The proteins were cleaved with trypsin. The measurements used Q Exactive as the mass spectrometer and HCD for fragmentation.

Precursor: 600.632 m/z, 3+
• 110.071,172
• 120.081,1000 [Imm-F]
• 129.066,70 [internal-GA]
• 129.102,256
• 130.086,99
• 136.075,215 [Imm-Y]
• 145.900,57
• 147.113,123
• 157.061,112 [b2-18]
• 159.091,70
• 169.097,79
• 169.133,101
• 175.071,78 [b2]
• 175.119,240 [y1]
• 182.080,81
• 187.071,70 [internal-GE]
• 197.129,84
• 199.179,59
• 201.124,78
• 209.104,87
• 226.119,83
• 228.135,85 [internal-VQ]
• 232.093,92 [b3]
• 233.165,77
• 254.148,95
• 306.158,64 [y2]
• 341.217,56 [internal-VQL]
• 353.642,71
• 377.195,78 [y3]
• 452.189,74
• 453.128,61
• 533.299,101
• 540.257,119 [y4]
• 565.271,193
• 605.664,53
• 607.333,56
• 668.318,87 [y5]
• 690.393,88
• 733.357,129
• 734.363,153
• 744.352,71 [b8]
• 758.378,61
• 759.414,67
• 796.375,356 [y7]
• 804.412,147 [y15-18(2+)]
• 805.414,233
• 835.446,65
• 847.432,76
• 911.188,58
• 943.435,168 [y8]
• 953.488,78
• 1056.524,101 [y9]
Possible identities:
#1 SSGVGEVQLFGAQYAMR, probability 99%
Mods: none; Molecular formula: C78H122N22O25S; Calculated mass: 1798.8672 Da; Explained intensity: 50%; Bond coverage: 10 of 16; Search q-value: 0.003; Precursor neutral mass: 1798.874 Da; Order not fixed by the main ion series: V4-Q8, G11-A12